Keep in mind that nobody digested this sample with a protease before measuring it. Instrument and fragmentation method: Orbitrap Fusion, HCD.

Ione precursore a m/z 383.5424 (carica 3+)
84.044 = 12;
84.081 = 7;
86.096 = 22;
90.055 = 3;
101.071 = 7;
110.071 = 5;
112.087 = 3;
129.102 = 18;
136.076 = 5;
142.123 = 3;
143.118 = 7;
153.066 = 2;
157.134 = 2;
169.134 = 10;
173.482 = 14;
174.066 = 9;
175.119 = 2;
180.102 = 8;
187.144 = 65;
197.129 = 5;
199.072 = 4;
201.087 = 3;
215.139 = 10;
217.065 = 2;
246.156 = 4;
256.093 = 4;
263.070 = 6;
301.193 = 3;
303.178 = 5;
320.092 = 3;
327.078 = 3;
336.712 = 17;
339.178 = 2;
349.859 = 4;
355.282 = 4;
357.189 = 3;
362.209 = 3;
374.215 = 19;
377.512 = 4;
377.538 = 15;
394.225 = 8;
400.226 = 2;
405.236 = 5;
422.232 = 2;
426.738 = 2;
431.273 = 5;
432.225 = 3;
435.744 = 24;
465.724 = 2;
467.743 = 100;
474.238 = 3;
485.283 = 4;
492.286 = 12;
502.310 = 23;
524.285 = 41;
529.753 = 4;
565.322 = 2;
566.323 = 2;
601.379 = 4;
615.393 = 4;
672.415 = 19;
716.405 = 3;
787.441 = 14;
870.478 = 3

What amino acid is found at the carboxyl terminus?
A, alanine.

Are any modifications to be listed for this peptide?
Yes: oxidation on M3.

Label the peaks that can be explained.
imm(Q-NH3) (84.044); imm(K-NH3) (84.081); imm(L/I) (86.096); y_1+ (90.055); imm(Q) (101.071); imm(R-NH3) (112.087); a_2+ (187.144); b_2-H2O+ (197.129); b_2+ (215.139); y_2+ (246.156); internal-M(+15.99)D (263.070); internal-M(+15.99)DG (320.092); y_6++ (336.712); y_9+++ (349.859); y_3-NH3+ (357.189); p-CH4SO+++ (362.209); y_3+ (374.215); p-H2O+++ (377.538); y_7++ (394.225); y_8-CH4SO++ (435.744); y_8++ (467.743); y_4-NH3+ (485.283); y_9-CH4SO++ (492.286); y_4+ (502.310); y_9++ (524.285); y_5+ (615.393); y_6+ (672.415); y_7+ (787.441); y_8-CH4SO+ (870.478)

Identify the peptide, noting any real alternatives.
* TLM(+15.99)DGLKQRA (very high, 99%)